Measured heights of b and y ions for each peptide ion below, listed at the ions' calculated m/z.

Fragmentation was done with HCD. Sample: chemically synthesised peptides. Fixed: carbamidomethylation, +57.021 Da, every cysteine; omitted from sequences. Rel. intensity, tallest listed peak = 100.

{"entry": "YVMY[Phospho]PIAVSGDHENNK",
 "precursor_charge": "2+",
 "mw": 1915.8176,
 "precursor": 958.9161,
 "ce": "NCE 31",
 "ions": [[263.139, 61, "b2"], [394.180, 27, "b3"], [637.209, 26, "b4"], [640.815, 25, "y12++"], [641.300, 30, "y5"], [813.349, 17, "y7"], [827.850, 9, "y14++"], [900.381, 44, "y8"], [999.449, 31, "y9"], [1070.486, 31, "y10"], [1183.570, 6, "y11"], [1280.623, 100, "y12"]]}

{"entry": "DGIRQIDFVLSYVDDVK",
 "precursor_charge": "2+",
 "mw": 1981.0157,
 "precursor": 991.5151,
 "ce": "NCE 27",
 "ions": [[147.113, 15, "y1"], [246.181, 40, "y2"], [361.208, 15, "y3"], [442.241, 5, "b4"], [473.243, 1, "b8++"], [476.235, 14, "y4"], [522.777, 6, "b9++"], [575.304, 8, "y5"], [579.319, 3, "b10++"], [622.835, 8, "b11++"], [683.383, 7, "b6"], [704.367, 1, "b12++"], [738.367, 8, "y6"], [753.901, 2, "b13++"], [798.410, 30, "b7"], [825.399, 12, "y7"], [868.928, 5, "b15++"], [918.462, 2, "b16++"], [934.002, 100, "y16++"], [938.483, 10, "y8"], [945.479, 7, "b8"], [1037.551, 3, "y9"], [1044.547, 17, "b9"], [1157.631, 21, "b10"], [1184.620, 21, "y10"], [1244.663, 12, "b11"], [1299.647, 5, "y11"], [1407.727, 9, "b12"], [1412.731, 2, "y12"], [1506.795, 8, "b13"], [1540.789, 2, "y13"], [1621.822, 14, "b14"], [1736.849, 32, "b15"], [1835.917, 7, "b16"]]}

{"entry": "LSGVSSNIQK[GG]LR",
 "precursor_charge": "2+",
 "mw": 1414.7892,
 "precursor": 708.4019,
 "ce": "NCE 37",
 "ions": [[175.119, 20, "y1"], [201.123, 25, "b2"], [258.145, 15, "b3"], [288.203, 9, "y2"], [530.341, 14, "y3"], [645.320, 2, "b7"], [658.399, 35, "y4"], [771.484, 17, "y5"], [885.526, 23, "y6"], [972.559, 38, "y7"], [1059.591, 100, "y8"], [1158.659, 4, "y9"], [1215.680, 16, "y10"], [1302.712, 10, "y11"]]}

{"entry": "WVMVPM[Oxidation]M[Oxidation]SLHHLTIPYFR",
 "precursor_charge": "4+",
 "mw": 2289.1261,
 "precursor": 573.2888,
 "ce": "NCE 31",
 "ions": [[175.119, 8, "y1"], [286.155, 24, "b2"], [291.655, 35, "y4++"], [322.187, 6, "y2"], [348.197, 1, "y5++"], [417.195, 11, "b3"], [485.251, 15, "y3"], [516.264, 4, "b4"], [523.793, 9, "y8++"], [582.303, 100, "y4"], [592.297, 44, "y14+++"], [625.320, 4, "y15+++"], [692.380, 5, "y11++"], [695.388, 9, "y5"], [765.898, 8, "y12++"], [796.435, 21, "y6"], [839.416, 4, "y13++"], [887.942, 21, "y14++"], [909.519, 10, "y7"], [937.476, 2, "y15++"], [1046.578, 6, "y8"]]}

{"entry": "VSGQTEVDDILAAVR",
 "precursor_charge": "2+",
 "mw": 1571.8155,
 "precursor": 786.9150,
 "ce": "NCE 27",
 "ions": [[175.119, 18, "y1"], [187.108, 24, "b2"], [345.224, 20, "y3"], [372.188, 29, "b4"], [416.262, 21, "y4"], [529.346, 24, "y5"], [642.430, 22, "y6"], [693.865, 13, "y13++"], [701.346, 14, "b7"], [737.381, 12, "y14++"], [757.457, 19, "y7"], [872.484, 94, "y8"], [971.552, 79, "y9"], [1100.595, 61, "y10"], [1201.642, 100, "y11"], [1386.722, 20, "y13"]]}

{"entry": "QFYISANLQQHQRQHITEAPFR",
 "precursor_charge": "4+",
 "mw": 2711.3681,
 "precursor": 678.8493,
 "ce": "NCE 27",
 "ions": [[175.119, 1, "y1"], [276.134, 6, "b2"], [439.198, 5, "b3"], [490.277, 2, "y4"], [507.267, 4, "y12+++"], [592.640, 1, "y14+++"], [619.320, 2, "y5"], [630.334, 4, "y15+++"], [665.831, 4, "b11++"], [668.349, 8, "y16+++"], [691.868, 4, "y11++"], [692.028, 20, "y17+++"], [720.367, 9, "y6"], [721.039, 100, "y18+++"], [758.733, 38, "y19+++"], [760.397, 5, "y12++"], [813.088, 41, "y20+++"], [824.427, 6, "y13++"], [833.452, 4, "y7"], [862.110, 5, "y21+++"], [888.456, 4, "y14++"], [1081.054, 2, "y18++"]]}

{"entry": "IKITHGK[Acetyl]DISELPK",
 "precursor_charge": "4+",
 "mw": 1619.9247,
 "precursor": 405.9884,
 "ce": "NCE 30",
 "ions": [[147.113, 19, "y1"], [179.128, 2, "y3++"], [242.186, 8, "b2"], [244.166, 100, "y2"], [287.166, 2, "y5++"], [312.515, 4, "b8+++"], [355.270, 3, "b3"], [357.250, 23, "y3"], [379.221, 4, "b10+++"], [410.756, 9, "b7++"], [468.269, 62, "b8++"], [486.292, 19, "y4"], [503.287, 3, "y13+++"], [524.811, 8, "b9++"], [568.327, 6, "b10++"], [573.324, 23, "y5"], [593.377, 3, "b5"], [632.848, 3, "b11++"], [820.504, 2, "b7"], [935.531, 11, "b8"]]}

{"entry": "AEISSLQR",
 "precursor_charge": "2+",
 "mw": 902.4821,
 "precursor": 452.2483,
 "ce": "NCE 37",
 "ions": [[175.119, 22, "y1"], [201.087, 46, "b2"], [303.178, 8, "y2"], [314.171, 1, "b3"], [416.262, 9, "y3"], [503.294, 27, "y4"], [590.326, 100, "y5"], [703.410, 57, "y6"], [832.452, 3, "y7"]]}

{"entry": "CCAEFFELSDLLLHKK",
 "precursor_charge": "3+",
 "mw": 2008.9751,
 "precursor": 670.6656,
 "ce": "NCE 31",
 "ions": [[147.113, 27, "y1"], [275.208, 28, "y2"], [321.069, 50, "b2"], [376.263, 19, "y6++"], [392.106, 28, "b3"], [412.267, 46, "y3"], [433.777, 6, "y7++"], [477.293, 23, "y8++"], [521.148, 38, "b4"], [525.351, 37, "y4"], [533.835, 29, "y9++"], [598.356, 18, "y10++"], [638.435, 36, "y5"], [668.217, 52, "b5"], [671.890, 31, "y11++"], [745.424, 53, "y12++"], [751.519, 29, "y6"], [809.946, 33, "y13++"], [815.285, 34, "b6"], [845.464, 85, "y14++"], [866.546, 40, "y7"], [925.479, 28, "y15++"], [944.328, 50, "b7"], [953.578, 100, "y8"], [1057.412, 3, "b8"], [1066.662, 39, "y9"], [1195.704, 21, "y10"], [1259.471, 6, "b10"], [1342.773, 9, "y11"], [1489.841, 2, "y12"]]}

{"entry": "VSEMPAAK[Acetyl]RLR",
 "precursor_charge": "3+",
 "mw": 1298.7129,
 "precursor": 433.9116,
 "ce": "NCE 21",
 "ions": [[187.108, 8, "b2"], [316.150, 2, "b3"], [427.272, 20, "y7++"], [492.792, 16, "y8++"], [557.313, 58, "y9++"], [600.830, 100, "y10++"]]}

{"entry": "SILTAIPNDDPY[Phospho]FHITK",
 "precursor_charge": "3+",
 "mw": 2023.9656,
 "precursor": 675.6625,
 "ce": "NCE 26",
 "ions": [[201.123, 22, "b2"], [248.160, 3, "y2"], [314.207, 5, "b3"], [415.255, 3, "b4"], [486.292, 3, "b5"], [493.231, 12, "y7++"], [498.303, 1, "y4"], [713.806, 100, "y11++"], [770.348, 17, "y12++"], [805.866, 4, "y13++"], [856.390, 9, "y14++"], [912.932, 15, "y15++"], [985.454, 16, "y7"], [1100.481, 2, "y8"], [1215.508, 1, "y9"], [1426.604, 15, "y11"]]}

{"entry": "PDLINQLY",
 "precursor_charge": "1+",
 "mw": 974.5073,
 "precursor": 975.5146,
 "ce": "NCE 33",
 "ions": [[182.081, 5, "y1"], [213.087, 49, "b2"], [295.165, 4, "y2"], [326.171, 100, "b3"], [439.255, 26, "b4"], [537.267, 2, "y4"], [553.298, 17, "b5"], [681.357, 26, "b6"], [794.441, 7, "b7"]]}

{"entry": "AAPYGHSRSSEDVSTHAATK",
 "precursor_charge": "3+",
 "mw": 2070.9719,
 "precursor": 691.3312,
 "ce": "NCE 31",
 "ions": [[143.081, 25, "b2"], [147.113, 14, "y1"], [240.134, 7, "b3"], [248.160, 18, "y2"], [319.198, 18, "y3"], [358.190, 4, "y7++"], [390.235, 18, "y4"], [460.219, 7, "b5"], [527.294, 14, "y5"], [628.341, 7, "y6"], [679.310, 7, "b13++"], [715.373, 18, "y7"], [738.358, 25, "y14++"], [806.887, 43, "y15++"], [814.442, 18, "y8"], [835.398, 100, "y16++"], [841.880, 29, "b16++"], [877.398, 7, "b17++"], [916.930, 68, "y17++"], [929.469, 7, "y9"], [963.440, 4, "b19++"], [965.456, 86, "y18++"]]}